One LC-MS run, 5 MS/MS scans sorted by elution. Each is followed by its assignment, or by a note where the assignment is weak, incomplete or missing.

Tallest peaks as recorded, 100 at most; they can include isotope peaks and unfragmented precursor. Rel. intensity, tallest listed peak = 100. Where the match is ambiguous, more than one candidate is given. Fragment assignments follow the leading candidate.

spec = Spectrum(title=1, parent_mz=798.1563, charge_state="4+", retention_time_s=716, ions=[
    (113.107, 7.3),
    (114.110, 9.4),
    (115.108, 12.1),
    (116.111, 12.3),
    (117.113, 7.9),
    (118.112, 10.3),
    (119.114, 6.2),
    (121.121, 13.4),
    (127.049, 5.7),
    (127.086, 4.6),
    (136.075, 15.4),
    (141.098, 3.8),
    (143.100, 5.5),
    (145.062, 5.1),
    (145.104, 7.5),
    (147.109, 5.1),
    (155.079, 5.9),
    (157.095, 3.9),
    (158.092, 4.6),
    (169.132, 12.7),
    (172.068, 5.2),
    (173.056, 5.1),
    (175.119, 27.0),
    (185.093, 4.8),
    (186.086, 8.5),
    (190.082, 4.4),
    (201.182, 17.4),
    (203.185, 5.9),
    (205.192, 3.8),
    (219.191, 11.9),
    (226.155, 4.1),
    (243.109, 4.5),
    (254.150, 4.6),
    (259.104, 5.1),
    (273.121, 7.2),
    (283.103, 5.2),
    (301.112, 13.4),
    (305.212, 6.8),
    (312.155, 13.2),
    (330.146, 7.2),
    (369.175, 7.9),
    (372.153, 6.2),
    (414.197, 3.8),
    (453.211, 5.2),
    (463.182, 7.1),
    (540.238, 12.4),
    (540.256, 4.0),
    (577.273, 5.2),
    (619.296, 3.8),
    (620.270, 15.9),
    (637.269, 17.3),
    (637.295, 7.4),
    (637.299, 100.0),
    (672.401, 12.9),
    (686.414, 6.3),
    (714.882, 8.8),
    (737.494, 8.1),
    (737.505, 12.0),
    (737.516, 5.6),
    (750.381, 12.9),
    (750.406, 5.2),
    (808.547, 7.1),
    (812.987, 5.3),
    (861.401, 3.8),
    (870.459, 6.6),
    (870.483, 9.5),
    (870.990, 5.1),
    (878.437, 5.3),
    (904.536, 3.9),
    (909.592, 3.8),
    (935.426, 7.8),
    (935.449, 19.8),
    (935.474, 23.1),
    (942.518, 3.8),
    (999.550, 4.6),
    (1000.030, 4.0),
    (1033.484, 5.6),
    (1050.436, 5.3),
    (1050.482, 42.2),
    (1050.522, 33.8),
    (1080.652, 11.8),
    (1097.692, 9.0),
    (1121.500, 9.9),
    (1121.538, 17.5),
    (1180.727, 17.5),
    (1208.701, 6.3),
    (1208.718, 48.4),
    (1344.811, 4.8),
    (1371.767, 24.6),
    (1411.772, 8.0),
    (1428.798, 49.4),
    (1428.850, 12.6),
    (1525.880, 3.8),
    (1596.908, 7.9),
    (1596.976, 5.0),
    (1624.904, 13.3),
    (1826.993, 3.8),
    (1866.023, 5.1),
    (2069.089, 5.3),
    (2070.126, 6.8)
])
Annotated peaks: {"113.107": "reporter", "114.110": "reporter", "115.108": "reporter", "116.111": "reporter", "117.113": "reporter", "118.112": "reporter", "119.114": "reporter", "121.121": "reporter", "127.049": "internal SG-H2O", "136.075": "immonium Y", "145.062": "internal SG", "158.092": "y1-NH3", "173.056": "internal N[Deamidated]G", "175.119": "y1", "185.093": "internal PS", "186.086": "internal NA", "243.109": "internal NQ", "254.150": "internal GPV", "259.104": "internal SGN", "273.121": "y2-NH3", "301.112": "internal N[Deamidated]GQ", "305.212": "whole tag", "312.155": "internal PVD", "369.175": "internal GPVD", "372.153": "internal NAAN[Deamidated]", "414.197": "internal N[Deamidated]GQI", "453.211": "y3", "463.182": "internal PSYD", "540.238": "y4", "619.296": "y5-H2O", "620.270": "y5-NH3", "637.295": "y5", "737.516": "b1", "750.381": "y6", "808.547": "b2", "861.401": "y7-NH3", "870.483": "b11++", "870.990": "b11++ M+1", "878.437": "y7", "909.592": "b3", "935.449": "y8", "942.518": "b13++", "1050.482": "y9", "1080.652": "b5", "1121.538": "y10", "1180.727": "a6", "1208.718": "b6", "1371.767": "b7", "1411.772": "b8-NH3", "1428.798": "b8", "1525.880": "b9", "1624.904": "b10", "1826.993": "b12", "1866.023": "b13-H2O", "2069.089": "b15"}
What it could be:
- [iTRAQ8plex]-K[iTRAQ8plex]ATGNQYGPVDSGNAAN[Deamidated]GQIPSYDR, 0.90
Molecular formula: C122[13C]14H213N39[15N]2O47; Order not shown by the fragments: G4-N5, N14-A15, Y23-D24

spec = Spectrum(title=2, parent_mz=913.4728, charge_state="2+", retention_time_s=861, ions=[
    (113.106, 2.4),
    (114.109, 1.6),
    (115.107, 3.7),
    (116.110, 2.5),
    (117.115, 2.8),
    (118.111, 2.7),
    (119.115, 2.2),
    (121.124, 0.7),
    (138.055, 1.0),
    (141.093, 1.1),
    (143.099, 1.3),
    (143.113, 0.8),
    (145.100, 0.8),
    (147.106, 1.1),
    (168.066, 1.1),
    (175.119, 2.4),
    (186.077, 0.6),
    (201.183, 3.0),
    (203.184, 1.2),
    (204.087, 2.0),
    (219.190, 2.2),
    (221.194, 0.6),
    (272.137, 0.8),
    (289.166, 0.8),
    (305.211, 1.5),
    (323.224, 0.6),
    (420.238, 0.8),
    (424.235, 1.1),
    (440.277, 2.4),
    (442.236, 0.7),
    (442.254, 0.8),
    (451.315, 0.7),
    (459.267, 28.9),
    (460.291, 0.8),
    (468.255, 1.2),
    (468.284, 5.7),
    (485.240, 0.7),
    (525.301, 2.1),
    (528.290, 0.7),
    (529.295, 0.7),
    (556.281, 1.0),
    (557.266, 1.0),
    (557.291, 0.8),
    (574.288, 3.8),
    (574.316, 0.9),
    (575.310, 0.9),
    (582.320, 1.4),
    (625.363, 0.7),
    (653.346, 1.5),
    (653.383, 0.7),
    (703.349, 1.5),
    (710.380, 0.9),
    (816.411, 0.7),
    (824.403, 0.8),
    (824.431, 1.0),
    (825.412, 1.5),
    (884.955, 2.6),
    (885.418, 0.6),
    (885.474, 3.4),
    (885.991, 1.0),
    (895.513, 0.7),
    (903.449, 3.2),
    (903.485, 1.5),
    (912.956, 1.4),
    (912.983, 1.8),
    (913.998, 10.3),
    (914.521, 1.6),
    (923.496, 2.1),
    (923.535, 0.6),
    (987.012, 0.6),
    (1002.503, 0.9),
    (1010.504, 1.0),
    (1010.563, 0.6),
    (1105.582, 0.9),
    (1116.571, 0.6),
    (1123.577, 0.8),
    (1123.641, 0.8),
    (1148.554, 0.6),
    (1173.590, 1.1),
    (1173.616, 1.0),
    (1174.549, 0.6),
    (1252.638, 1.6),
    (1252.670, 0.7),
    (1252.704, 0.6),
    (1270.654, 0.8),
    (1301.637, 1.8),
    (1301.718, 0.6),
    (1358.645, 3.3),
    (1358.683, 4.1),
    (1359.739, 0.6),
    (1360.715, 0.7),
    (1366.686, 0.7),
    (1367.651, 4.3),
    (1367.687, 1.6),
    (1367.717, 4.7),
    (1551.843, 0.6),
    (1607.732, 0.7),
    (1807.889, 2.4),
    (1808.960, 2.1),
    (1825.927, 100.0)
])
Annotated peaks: {"113.106": "reporter", "114.109": "reporter", "115.107": "reporter", "116.110": "reporter", "117.115": "reporter", "118.111": "reporter", "119.115": "reporter", "175.119": "y1", "272.137": "y2-NH3", "289.166": "y2", "305.211": "whole tag", "440.277": "a1", "442.236": "y4-NH3", "459.267": "y4", "468.284": "b1", "525.301": "b2", "557.266": "y5-NH3", "574.288": "y5", "582.320": "b3", "625.363": "a4", "653.346": "b4", "703.349": "y6", "710.380": "b5", "816.411": "y7", "824.431": "b6", "903.449": "y8", "923.496": "b7", "1002.503": "y9", "1010.504": "b8", "1105.582": "b9-H2O", "1116.571": "y10", "1173.590": "y11", "1252.638": "b10", "1301.637": "y13", "1358.683": "y14", "1367.687": "b11", "1825.927": "precursor"}
What it could be:
- [iTRAQ8plex]-YGGAGNVSIEN[Deamidated]GLNR, 0.99
Molecular formula: C70[13C]7H124N23[15N]O27; Protein match: 4-alpha-glucanotransferase (Ahy_B06g083622, A0A444YQ95); Order not shown by the fragments: G12-L13

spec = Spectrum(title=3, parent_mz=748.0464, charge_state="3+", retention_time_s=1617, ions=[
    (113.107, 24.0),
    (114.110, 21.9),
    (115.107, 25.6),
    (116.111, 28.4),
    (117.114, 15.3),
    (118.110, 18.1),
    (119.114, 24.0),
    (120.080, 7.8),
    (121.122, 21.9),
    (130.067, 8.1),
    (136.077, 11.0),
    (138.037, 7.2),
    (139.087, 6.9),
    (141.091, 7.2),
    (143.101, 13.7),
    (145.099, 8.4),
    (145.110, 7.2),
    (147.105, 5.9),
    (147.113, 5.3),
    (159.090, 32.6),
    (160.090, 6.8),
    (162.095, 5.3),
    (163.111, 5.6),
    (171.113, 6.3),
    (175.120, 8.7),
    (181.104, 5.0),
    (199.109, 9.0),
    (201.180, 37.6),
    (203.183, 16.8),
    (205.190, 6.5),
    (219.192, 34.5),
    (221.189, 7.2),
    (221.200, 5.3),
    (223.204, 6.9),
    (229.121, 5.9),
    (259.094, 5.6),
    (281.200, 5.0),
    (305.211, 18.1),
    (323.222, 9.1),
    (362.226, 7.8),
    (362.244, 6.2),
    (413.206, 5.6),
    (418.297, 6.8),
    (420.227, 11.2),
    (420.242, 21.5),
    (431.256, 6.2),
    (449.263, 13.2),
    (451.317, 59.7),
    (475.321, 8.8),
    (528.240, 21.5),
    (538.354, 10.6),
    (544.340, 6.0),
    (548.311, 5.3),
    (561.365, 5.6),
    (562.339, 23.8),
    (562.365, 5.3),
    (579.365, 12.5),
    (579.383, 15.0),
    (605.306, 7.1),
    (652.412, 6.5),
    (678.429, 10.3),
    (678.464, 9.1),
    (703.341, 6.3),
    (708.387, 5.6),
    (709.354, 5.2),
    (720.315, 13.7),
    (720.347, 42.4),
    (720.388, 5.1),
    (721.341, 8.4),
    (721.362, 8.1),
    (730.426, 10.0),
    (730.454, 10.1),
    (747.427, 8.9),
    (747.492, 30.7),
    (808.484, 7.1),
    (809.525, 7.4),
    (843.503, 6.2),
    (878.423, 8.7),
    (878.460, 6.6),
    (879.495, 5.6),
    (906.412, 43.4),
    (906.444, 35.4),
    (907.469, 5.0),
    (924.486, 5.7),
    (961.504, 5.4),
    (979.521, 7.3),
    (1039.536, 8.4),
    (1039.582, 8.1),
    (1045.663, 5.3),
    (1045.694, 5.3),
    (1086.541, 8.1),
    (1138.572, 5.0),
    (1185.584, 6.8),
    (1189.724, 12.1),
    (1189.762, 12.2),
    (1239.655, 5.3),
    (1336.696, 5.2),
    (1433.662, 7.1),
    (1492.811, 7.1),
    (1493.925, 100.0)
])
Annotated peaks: {"113.107": "reporter", "114.110": "reporter", "115.107": "reporter", "116.111": "reporter", "117.114": "reporter", "118.110": "reporter", "119.114": "reporter", "121.122": "reporter", "159.090": "immonium W", "305.211": "whole tag", "413.206": "internal PTVD", "420.242": "b1", "449.263": "a2", "451.317": "y1", "561.365": "y2-H2O", "562.339": "y2-NH3", "579.383": "y2", "720.347": "b4", "906.412": "b5", "907.469": "y5-NH3", "1039.536": "y6", "1185.584": "b8-H2O", "1239.655": "y8", "1336.696": "y9", "1433.662": "b10"}
What it could be:
- [iTRAQ8plex]-N[Deamidated]GQDWPTVDDMVQK[iTRAQ8plex], 0.99
Molecular formula: C83[13C]14H152N24[15N]2O32S; Protein match: PI-PLC X domain-containing protein (Ahy_B05g079574, A0A444ZA86); Order not shown by the fragments: G2-D4, T7-V8, M11-V12

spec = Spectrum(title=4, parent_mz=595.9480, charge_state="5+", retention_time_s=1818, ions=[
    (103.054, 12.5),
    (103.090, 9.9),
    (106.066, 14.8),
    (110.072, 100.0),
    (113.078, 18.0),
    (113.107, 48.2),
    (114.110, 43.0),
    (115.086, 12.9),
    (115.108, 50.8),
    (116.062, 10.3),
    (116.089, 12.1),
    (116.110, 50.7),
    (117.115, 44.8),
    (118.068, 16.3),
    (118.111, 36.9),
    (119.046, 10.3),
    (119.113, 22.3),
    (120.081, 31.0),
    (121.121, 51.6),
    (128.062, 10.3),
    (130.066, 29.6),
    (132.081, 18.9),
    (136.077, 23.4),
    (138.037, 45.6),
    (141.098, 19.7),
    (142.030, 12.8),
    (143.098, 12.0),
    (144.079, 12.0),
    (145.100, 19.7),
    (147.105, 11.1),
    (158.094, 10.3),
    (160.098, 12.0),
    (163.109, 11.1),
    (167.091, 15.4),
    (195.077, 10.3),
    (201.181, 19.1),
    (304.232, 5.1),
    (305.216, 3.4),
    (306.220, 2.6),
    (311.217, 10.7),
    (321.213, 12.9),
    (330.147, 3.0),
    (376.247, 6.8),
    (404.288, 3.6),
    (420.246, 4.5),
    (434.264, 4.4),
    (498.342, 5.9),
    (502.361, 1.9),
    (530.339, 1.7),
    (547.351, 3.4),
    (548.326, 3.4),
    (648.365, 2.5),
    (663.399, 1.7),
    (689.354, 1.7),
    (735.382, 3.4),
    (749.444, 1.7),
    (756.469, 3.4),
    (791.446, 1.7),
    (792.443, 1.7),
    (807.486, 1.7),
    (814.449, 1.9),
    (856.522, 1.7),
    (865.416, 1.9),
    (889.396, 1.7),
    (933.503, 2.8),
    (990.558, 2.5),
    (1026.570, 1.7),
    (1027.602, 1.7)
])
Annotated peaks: {"110.072": "immonium H", "113.107": "reporter", "114.110": "reporter", "115.108": "reporter", "116.110": "reporter", "117.115": "reporter", "118.111": "reporter", "119.113": "reporter", "121.121": "reporter", "136.077": "immonium Y", "158.094": "y1-NH3", "376.247": "b1", "420.246": "y8-NH3++", "498.342": "y4", "735.382": "b4", "856.522": "y8", "933.503": "b6", "990.558": "b7"}
What it could be:
- [iTRAQ8plex]-ATEEVVGHVK[iTRAQ8plex]PYSITGSLPLIR with an M+1 precursor, 0.40

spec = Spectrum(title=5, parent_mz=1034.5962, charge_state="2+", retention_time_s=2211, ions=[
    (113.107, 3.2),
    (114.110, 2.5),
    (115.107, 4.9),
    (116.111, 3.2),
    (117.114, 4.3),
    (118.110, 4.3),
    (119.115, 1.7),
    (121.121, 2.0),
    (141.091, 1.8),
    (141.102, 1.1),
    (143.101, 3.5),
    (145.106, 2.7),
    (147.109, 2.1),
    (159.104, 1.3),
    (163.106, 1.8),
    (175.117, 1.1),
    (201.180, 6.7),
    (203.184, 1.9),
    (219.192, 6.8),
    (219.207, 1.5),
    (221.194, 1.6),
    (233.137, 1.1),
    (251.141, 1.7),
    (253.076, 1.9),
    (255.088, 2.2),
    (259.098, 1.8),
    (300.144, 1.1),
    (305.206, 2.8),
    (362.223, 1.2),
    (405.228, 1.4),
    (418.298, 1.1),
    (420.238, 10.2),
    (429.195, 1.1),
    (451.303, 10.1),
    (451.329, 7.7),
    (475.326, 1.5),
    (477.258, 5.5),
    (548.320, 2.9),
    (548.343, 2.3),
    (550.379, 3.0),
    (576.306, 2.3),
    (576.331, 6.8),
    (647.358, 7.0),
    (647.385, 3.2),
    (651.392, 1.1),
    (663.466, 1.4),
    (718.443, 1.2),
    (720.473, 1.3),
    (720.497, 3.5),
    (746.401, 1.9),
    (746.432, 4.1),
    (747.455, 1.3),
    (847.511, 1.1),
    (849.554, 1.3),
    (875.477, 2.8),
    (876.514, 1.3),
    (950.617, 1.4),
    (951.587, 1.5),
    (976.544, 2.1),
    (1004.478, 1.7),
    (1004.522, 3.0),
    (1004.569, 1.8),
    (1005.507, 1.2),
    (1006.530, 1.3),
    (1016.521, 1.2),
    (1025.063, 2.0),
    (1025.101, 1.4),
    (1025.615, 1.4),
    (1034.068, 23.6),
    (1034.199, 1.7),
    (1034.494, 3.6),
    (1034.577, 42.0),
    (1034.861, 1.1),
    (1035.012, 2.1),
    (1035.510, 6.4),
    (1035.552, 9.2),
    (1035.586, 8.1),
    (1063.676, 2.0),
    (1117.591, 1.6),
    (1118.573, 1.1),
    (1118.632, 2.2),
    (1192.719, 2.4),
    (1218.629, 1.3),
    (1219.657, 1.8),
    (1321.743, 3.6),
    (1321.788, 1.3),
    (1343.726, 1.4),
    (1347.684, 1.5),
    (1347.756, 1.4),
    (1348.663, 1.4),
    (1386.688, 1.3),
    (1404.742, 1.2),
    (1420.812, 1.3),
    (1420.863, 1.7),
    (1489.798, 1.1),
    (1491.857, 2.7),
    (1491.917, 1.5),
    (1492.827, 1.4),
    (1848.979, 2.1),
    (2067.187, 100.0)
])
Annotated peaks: {"113.107": "reporter", "114.110": "reporter", "115.107": "reporter", "116.111": "reporter", "117.114": "reporter", "118.110": "reporter", "119.115": "reporter", "121.121": "reporter", "420.238": "b1", "429.195": "internal AVEE", "477.258": "b2", "548.343": "a3", "550.379": "y2", "576.331": "b3", "647.358": "b4", "663.466": "y3", "720.497": "y4", "746.432": "b5", "875.477": "b6", "1004.522": "b7", "1025.101": "precursor-H2O++", "1063.676": "y7", "1117.591": "b8", "1192.719": "y8", "1218.629": "b9", "1321.743": "y9", "1347.684": "b10", "1386.688": "b11-H2O", "1404.742": "b11", "1420.812": "y10", "1491.857": "y11"}
What it could be:
- [iTRAQ8plex]-DGVAVEELTEGLVK[iTRAQ8plex] with an M+1 precursor, 0.99
Molecular formula: C77[13C]14H155N21[15N]2O30; Protein match: Stress-response A/B barrel domain-containing protein (Ahy_A03g017002, A0A445E527); Order not shown by the fragments: V13-K14

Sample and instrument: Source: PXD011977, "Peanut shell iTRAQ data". Species of origin: Arachis hypogaea. iTRAQ-labelled peptides pooled, fractionated by high-pH (pH 9.8) reversed-phase HPLC on a Prominence system, fractions analysed on a TripleTOF 5600. The sample: run type: fraction series; material: shell; extract: high-pH reversed-phase peptide fraction; itraq channels: mixed treatment conditions. Enzyme used for proteolysis: trypsin. Instrument | TripleTOF 5600.